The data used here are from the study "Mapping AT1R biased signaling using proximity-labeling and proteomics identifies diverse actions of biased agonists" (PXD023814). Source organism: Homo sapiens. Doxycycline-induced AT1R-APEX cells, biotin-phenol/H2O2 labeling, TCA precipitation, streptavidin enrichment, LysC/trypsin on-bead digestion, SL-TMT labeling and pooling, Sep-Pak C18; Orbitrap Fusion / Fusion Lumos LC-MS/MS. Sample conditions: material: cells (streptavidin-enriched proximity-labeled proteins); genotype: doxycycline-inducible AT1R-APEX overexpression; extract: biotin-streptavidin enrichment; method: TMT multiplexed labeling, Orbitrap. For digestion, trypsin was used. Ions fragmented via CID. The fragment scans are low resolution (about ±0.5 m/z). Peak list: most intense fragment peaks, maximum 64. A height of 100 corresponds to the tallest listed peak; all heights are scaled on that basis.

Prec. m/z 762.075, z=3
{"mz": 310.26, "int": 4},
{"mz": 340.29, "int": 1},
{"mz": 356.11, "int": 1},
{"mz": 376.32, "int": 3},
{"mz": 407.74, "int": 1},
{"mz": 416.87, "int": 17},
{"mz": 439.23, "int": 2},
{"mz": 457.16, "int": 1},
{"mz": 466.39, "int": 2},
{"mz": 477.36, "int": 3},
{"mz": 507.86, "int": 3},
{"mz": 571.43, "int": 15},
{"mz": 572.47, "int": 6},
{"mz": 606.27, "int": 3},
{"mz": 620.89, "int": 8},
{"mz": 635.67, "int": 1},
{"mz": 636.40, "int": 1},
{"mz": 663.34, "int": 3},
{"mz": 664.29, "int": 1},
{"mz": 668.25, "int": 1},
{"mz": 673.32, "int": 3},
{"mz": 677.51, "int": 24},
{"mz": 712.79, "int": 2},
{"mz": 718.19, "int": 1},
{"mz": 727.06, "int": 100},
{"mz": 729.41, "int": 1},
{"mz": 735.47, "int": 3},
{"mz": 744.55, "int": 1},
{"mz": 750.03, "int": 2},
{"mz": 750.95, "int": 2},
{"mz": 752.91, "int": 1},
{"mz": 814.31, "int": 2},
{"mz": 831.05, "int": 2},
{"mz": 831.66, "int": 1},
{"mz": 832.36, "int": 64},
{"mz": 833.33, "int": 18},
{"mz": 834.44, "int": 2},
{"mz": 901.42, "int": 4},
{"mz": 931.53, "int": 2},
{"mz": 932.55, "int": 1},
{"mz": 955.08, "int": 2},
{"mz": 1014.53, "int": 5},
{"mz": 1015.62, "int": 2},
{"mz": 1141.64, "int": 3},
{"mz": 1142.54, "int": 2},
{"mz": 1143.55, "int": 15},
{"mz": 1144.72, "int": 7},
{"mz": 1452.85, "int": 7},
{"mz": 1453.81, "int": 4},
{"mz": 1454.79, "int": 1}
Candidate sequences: {"[TMT6plex]-QEDAPMIEPLVPEETK[TMT6plex]": "99%"}
Formula: C95[13C]8H168N20[15N]2O33S | Backbone bonds with an ion: 11 of 15 | Source protein: Band 4.1-like protein 3 (EPB41L3, Q9Y2J2) | Organism: Homo sapiens
Ion assignments: y1 = 376.32, y5^2 = 416.87, y2 = 477.36, b7^2 = 507.86, y8^2 = 571.43, y3 = 606.27, b9^2 = 620.89, b4 = 673.32, b10^2 = 677.51, b11^2 = 727.06, y4 = 735.47, y5 = 832.36, y5 iso1 = 833.33, b6 = 901.42, y6 = 931.53, y6 iso1 = 932.55, b7 = 1014.53, b7 iso1 = 1015.62, y8 = 1141.64, y8 iso1 = 1142.54, b8 = 1143.55, b8 iso1 = 1144.72, b11 = 1452.85, b11 iso1 = 1453.81